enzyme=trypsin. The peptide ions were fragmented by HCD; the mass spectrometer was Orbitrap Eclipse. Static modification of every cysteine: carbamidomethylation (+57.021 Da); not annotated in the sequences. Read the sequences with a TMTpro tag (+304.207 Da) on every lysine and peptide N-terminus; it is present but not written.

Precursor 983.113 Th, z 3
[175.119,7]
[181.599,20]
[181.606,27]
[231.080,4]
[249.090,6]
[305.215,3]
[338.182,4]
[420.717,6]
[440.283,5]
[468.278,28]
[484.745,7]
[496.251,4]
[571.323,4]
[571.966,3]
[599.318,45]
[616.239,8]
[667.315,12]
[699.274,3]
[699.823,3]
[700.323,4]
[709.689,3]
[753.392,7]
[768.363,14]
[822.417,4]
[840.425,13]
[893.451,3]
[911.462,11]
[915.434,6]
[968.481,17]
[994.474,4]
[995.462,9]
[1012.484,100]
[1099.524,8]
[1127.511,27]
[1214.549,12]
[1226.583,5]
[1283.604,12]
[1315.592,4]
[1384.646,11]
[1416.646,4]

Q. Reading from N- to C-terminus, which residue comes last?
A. R (arginine).

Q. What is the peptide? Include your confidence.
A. YMPGSAGMDTTM[Oxidation]TGVDPFTGNSAYR
Confidence: 0.99

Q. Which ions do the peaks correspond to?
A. y(1) 175.12, y(2) 338.18, y(4) 496.25, y(6) 667.32, y(7) 768.36, y(8) 915.43, y(9) 1012.48, y(10) 1127.51, y(11) 1226.58, y(12) 1283.60, y(13) 1384.65, b(1) 468.28, b(2) 599.32, b(4) 753.39, b(5) 840.43, b(6) 911.46, b(7) 968.48, b(8) 1099.52, b(9) 1214.55, b(10) 1315.59, b(11) 1416.65, y(9)-H2O 994.47, y(9)-NH3 995.46, b(5)-H2O 822.42, b(6)-H2O 893.45, a(1) 440.28, a(2) 571.32, int(TM[Oxidation]-H2O) 231.08, int(TM[Oxidation]) 249.09, tag ion 305.22